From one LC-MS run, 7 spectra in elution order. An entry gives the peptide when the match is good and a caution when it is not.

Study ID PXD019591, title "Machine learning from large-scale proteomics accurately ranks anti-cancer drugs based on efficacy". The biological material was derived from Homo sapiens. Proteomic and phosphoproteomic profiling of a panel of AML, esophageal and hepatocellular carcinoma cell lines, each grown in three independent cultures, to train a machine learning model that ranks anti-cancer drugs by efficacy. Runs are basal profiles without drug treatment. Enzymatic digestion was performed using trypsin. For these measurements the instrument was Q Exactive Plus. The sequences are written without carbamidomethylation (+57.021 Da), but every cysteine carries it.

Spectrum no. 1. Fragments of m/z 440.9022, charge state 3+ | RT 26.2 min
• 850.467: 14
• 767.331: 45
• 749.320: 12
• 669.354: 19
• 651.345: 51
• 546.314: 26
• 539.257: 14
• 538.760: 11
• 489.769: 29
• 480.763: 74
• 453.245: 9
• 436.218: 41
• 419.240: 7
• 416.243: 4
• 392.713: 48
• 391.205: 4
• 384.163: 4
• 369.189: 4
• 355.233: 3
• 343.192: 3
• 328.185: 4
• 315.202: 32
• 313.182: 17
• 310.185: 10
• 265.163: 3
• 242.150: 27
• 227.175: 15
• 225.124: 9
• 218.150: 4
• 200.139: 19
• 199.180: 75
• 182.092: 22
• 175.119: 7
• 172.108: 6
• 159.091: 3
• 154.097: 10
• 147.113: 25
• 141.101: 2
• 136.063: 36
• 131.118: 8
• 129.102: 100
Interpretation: ILQAKPTSS(ph)PAK (confidence 0.60) or ILQAKPTS(ph)SPAK (confidence 0.35)
Positional isomers that this scan does not fully resolve.
Peak identities for the first candidate: 129.102: y1-H2O, 147.113: y1, 199.180: a2, 200.139: y2-H2O, 218.150: y2, 227.175: b2, 315.202: y3, 355.233: b3, 538.760: y10-H2O++, 539.257: y10-H2O++ M+1, 669.354: y7-H3PO4, 749.320: y7-H2O, 767.331: y7

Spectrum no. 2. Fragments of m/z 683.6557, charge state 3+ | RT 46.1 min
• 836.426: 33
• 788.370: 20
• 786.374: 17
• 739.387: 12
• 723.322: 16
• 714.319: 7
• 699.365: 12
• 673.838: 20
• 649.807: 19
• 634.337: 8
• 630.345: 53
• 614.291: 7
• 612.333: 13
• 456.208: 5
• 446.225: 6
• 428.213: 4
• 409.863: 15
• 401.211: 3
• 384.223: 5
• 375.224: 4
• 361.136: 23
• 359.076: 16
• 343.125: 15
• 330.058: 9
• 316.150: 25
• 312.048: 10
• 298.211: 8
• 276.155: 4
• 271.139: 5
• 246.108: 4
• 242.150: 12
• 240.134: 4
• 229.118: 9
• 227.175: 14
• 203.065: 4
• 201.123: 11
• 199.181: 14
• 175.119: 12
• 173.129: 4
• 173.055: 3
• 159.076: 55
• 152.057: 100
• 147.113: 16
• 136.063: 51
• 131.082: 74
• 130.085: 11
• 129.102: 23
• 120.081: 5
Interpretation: SASDILQESAIHS(ph)PGTVEK (confidence 0.98)
Peak identities: 129.102: y1-H2O, 130.085: y1-NH3, 131.082: a2, 147.113: y1, 159.076: b2, 173.129: TV-CO internal, 199.181: IL-CO internal, 201.123: TV internal, 203.065: SD internal, 227.175: IL internal, 229.118: DI internal, 242.150: LQ internal, 246.108: b3, 276.155: y2, 316.150: SDI internal, 343.125: b4-H2O, 361.136: b4, 375.224: y3, 456.208: b5-H2O, 612.333: y6-H2O, 630.345: y6, 699.365: y7-H3PO4, 723.322: y13-NH3++, 739.387: y14-H3PO4++, 788.370: y14++, 836.426: y8-H3PO4

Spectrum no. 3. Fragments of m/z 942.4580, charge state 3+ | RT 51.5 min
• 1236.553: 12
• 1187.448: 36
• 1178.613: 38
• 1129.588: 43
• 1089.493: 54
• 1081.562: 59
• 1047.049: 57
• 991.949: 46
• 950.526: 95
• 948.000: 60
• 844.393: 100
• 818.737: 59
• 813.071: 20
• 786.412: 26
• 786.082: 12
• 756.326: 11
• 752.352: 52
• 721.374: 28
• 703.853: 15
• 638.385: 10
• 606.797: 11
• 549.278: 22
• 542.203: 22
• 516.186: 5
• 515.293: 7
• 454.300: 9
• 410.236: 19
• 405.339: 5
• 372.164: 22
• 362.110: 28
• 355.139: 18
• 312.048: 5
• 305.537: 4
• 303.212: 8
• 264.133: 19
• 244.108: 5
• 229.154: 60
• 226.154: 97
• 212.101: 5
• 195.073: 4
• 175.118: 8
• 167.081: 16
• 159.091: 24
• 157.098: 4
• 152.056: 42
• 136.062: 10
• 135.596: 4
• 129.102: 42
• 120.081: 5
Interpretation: WGQPPS(ph)PTPVPRPPDADPNTPSPKPL (confidence 0.85)
Peak identities: 159.091: imm. W, 229.154: y2, 244.108: b2, 355.139: b3-NH3, 362.110: PPS(ph) internal, 372.164: b3, 410.236: PSPK internal, 454.300: y4, 638.385: y6, 818.737: y23+++, 948.000: y18++, 950.526: y9, 1047.049: y20++, 1081.562: y21-H3PO4++, 1178.613: y23-H3PO4++

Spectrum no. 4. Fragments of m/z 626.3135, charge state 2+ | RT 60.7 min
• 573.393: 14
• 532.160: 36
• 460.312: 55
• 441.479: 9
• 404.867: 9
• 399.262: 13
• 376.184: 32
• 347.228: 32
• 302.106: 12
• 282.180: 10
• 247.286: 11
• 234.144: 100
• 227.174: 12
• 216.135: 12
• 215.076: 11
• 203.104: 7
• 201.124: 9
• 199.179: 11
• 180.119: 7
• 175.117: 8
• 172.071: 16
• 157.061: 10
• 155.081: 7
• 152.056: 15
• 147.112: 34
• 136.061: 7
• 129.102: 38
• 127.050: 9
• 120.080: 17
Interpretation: (carb)-GNSDDFILISK (confidence 0.90)
Peak identities: 120.080: imm. F, 129.102: y1-H2O, 147.112: y1, 199.179: IL-CO internal, 201.124: IS internal, 215.076: b2, 216.135: y2-H2O, 227.174: IL internal, 234.144: y2, 302.106: b3, 347.228: y3, 376.184: DFI internal, 460.312: y4, 532.160: b5, 573.393: y5

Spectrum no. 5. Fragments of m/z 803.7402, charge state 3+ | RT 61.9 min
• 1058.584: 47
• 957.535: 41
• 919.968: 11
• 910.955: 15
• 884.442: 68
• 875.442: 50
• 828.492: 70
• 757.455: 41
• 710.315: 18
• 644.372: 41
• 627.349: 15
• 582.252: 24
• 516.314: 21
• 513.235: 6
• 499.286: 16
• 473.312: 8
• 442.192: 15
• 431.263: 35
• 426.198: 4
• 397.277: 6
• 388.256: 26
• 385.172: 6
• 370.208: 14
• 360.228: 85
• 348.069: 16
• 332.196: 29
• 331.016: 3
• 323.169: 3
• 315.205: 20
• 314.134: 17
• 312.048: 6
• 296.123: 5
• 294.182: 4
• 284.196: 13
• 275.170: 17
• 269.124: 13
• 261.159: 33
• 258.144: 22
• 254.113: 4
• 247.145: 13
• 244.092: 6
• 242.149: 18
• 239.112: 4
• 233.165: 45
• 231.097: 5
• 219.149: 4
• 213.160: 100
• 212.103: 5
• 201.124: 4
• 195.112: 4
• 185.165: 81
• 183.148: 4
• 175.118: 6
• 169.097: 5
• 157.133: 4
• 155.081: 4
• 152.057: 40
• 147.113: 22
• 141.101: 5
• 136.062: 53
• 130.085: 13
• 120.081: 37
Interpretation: IVFIAPTDQGT(ph)QTEALQQLQK (confidence 0.80) or IVFIAPT(ph)DQGTQTEALQQLQK (confidence 0.20)
Positional isomers that this scan does not fully resolve.
Peak identities for the first candidate: 120.081: imm. F, 130.085: y1-NH3, 141.101: AP-CO internal, 147.113: y1, 169.097: AP internal, 185.165: a2, 213.160: b2, 219.149: VF-CO internal, 231.097: TE internal, 233.165: FI-CO internal, 242.149: LQ internal, 244.092: DQ internal, 247.145: VF internal, 258.144: y2-NH3, 261.159: FI internal, 275.170: y2, 296.123: PTD-H2O internal, 314.134: PTD internal, 332.196: FIA internal, 360.228: b3, 370.208: LQQ internal, 385.172: APTD internal, 388.256: y3, 431.263: VFIA internal, 442.192: PTDQ internal, 473.312: b4, 499.286: y4-NH3, 516.314: y4, 627.349: y5-NH3, 644.372: y5, 757.455: y6, 828.492: y7, 884.442: y16-H3PO4++, 919.968: y17-H3PO4++, 957.535: y8, 1058.584: y9

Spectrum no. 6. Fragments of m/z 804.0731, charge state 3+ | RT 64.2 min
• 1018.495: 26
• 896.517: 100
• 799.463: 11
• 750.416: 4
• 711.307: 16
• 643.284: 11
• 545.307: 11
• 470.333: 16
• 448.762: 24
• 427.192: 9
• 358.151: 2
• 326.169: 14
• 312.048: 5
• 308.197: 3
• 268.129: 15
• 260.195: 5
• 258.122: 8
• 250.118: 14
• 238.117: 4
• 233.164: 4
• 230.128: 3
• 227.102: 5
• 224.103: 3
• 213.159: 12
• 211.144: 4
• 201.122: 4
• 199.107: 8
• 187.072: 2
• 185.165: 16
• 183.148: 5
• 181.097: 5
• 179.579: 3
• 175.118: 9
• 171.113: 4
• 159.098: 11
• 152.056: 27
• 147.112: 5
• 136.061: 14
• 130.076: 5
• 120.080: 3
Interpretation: WASEPGT(ph)PPLPTSLPSQNPILK (confidence 0.65) or WAS(ph)EPGTPPLPTSLPSQNPILK (confidence 0.15) or WASEPGTPPLPTS(ph)LPSQNPILK (confidence 0.05)
Positional isomers that this scan does not fully resolve.
Peak identities for the first candidate: 147.112: y1, 171.113: PT-CO internal, 181.097: PT-H2O internal, 183.148: PL-CO internal, 199.107: PT internal, 201.122: SL internal, 211.144: PL internal, 227.102: EP internal, 230.128: a2, 258.122: b2, 260.195: y2, 308.197: PPL internal, 427.192: PSQN internal, 448.762: y8++, 470.333: y4, 643.284: PGT(ph)PPL internal, 711.307: b7-H3PO4, 799.463: y7, 896.517: y8, 1018.495: b10-H3PO4

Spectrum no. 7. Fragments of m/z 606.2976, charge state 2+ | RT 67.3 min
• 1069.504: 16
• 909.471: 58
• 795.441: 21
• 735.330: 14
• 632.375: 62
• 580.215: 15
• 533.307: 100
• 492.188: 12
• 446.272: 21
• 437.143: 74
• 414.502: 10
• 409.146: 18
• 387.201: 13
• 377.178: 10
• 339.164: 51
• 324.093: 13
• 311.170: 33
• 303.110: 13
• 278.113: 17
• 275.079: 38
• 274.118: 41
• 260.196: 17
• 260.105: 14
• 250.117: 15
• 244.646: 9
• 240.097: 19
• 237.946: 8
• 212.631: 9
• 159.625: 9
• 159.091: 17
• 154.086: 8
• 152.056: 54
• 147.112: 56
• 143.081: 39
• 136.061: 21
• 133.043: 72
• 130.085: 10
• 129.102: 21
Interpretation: (carb)-VCNYVSWIK (confidence 0.85)
Peak identities: 129.102: y1-H2O, 130.085: y1-NH3, 133.043: imm. C(cam), 143.081: b1, 147.112: y1, 159.091: imm. W, 250.117: NY-CO internal, 260.196: y2, 274.118: SW internal, 275.079: CN internal, 278.113: NY internal, 303.110: b2, 377.178: NYV internal, 387.201: SWI internal, 446.272: y3, 533.307: y4, 580.215: b4, 632.375: y5, 795.441: y6, 909.471: y7, 1069.504: y8